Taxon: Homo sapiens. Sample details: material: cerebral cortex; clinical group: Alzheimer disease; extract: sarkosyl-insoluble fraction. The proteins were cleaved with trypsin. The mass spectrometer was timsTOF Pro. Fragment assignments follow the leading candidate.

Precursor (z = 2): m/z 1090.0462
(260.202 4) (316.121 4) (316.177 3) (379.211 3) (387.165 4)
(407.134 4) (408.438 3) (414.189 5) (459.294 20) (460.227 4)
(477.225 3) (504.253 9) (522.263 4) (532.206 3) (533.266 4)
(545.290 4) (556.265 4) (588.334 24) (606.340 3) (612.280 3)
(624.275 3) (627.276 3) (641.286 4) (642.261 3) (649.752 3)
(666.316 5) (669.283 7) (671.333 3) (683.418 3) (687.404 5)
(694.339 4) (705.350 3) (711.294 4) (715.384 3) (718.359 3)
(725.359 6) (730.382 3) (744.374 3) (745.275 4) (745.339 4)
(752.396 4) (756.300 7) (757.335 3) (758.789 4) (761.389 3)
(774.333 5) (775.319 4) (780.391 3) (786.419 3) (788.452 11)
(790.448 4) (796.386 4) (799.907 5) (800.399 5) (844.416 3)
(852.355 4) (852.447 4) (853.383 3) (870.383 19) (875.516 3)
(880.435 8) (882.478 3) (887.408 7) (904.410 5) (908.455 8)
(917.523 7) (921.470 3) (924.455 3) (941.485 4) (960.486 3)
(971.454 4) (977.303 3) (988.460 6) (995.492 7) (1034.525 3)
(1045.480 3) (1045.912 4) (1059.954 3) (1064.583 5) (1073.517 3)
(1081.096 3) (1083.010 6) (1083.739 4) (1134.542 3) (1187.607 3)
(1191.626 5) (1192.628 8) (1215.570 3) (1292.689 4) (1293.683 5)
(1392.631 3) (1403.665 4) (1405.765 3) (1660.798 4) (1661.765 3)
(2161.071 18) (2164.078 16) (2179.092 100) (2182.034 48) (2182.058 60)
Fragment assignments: y4 459.294; y5 588.334; y6 687.404; y7 788.452; y10 1191.626; y11 1292.689; y12 1405.765; b7 774.333; b8 887.408; b9 988.460; y15-NH3^2 852.447; y17-NH3^2 960.486; b8-NH3 870.383; precursor 2179.092; y11 13C 1293.683
Proposed peptides:
1) LEESSNNLTQFQTVEAQLK (highly likely, 90%)
Calculated monoisotopic mass: 2178.0804 Da; Precursor error: -1.2 ppm; Explained intensity: 32%; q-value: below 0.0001; Protein: Dystonin (DST, Q03001); Position in protein: 4620-4638; Taxon: Homo sapiens